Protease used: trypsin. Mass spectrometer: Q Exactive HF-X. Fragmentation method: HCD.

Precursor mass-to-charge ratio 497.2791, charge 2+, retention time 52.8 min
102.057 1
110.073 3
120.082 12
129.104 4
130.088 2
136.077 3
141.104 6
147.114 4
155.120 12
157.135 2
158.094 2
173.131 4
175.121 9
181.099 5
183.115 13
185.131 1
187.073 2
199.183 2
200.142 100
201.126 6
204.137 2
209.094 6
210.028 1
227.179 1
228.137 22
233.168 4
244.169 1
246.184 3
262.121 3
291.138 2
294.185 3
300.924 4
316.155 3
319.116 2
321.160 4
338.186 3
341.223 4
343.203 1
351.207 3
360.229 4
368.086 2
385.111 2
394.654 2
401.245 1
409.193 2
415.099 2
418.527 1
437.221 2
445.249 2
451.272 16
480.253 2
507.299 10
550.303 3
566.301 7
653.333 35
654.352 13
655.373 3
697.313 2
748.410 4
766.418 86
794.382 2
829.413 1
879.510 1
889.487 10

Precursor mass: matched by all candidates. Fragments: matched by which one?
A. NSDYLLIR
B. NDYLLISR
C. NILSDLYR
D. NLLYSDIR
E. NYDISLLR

Choose C, NILSDLYR. Matched b and y ions stand at 2 for A, 2 for B, 9 for C, 6 for D and 2 for E.

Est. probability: 99%
Peak annotations:
175.121: y1
338.186: y2
451.272: y3
566.301: y4
653.333: y5
766.418: y6
879.510: y7
228.137: b2
341.223: b3
158.094: y1-NH3
321.160: y2-NH3
748.410: y6-H2O
200.142: a2
173.131: internal LS-CO
183.115: internal LS-H2O
199.183: internal IL-CO
201.126: internal LS
227.179: internal IL
316.155: internal LSD
136.077: imm Y